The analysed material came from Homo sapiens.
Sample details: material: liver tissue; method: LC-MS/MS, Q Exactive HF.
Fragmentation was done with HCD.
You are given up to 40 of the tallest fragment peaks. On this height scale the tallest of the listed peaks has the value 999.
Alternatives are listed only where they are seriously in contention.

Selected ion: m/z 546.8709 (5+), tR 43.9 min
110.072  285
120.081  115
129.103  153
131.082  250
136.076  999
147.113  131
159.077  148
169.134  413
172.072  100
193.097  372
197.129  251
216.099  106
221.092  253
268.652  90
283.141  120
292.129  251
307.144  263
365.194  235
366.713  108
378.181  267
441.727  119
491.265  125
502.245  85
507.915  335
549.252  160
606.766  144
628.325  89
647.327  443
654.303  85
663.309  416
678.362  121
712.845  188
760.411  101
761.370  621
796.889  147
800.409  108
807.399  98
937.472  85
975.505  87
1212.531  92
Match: LNHPGQISAGYAPVLDC[Carbamidomethyl]HTAHIAC[Carbamidomethyl]K
Est. probability: 99%
Could also be: nothing close
Calculated monoisotopic mass: 2729.3166 Da | Mass error: +0.5 ppm | Protein match: Elongation factor 1-alpha 1 (EEF1A1, P68104) | Protein positions: 347-371 | Organism: Homo sapiens | Observed mass: 2729.318 Da
Fragment matches: imm(H) (110.072) | y1-H2O+ (129.103) | internal SA-CO (131.082) | imm(Y) (136.076) | y1+ (147.113) | internal SA (159.077) | internal PV-CO (169.134) | internal GY-CO (193.097) | internal PV (197.129) | internal SAG (216.099) | internal GY (221.092) | internal PGQ (283.141) | internal AGY (292.129) | y2+ (307.144) | b3+ (365.194) | y3+ (378.181) | y4+ (491.265) | b5-NH3+ (502.245) | y13+++ (507.915) | y9++ (549.252) | y10++ (606.766) | y5+ (628.325) | b6+ (647.327) | y11-H2O++ (654.303) | y11++ (663.309) | y12++ (712.845) | b7+ (760.411) | y13++ (761.370) | y14++ (796.889) | y7+ (800.409) | y8+ (937.472) | b10+ (975.505) | y10+ (1212.531)